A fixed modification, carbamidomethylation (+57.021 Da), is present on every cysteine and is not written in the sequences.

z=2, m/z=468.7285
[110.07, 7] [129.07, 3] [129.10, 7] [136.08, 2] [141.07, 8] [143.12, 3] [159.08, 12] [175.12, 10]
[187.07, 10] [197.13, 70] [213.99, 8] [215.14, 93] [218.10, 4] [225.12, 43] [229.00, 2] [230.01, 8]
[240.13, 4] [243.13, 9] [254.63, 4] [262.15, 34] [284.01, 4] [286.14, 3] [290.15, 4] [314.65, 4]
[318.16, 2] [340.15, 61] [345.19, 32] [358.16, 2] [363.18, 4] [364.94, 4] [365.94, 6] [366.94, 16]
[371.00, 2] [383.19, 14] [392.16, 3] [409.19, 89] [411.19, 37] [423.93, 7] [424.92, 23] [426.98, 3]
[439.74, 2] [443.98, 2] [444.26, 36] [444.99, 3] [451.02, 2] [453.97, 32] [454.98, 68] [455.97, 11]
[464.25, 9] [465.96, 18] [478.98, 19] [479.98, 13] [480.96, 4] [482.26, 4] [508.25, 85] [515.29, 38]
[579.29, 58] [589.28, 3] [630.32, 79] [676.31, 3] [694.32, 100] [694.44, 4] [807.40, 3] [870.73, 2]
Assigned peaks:
* 694.32 = y6
* 215.14 = a2
* 409.19 = y3
* 508.25 = y4
* 630.32 = y6-CH4SO
* 340.15 = b3-H2O
* 579.29 = y5
* 225.12 = b2-H2O
* 515.29 = y5-CH4SO
* 411.19 = b4-H2O
* 444.26 = y4-CH4SO
* 262.15 = y2
* 345.19 = y3-CH4SO
* 159.08 = int(DA-CO)
* 175.12 = y1
* 187.07 = int(DA)
* 243.13 = b2
* 254.63 = y4(2+)
* 290.15 = y5(2+)
* 676.31 = y6-H2O
* 807.40 = y7
* 286.14 = int(DAV)
* 392.16 = y3-NH3
* 358.16 = b3
Assignment: ELDAVM[Oxidation]SR (confidence 0.99)
Theoretical neutral mass: 935.4382 Da
Precursor error: +4.5 ppm
Bond coverage: 7 of 7
Measured neutral mass: 935.442 Da
Order not fixed by the main ion series: none

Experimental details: Material from Homo sapiens was analysed. Fragmentation mode: HCD.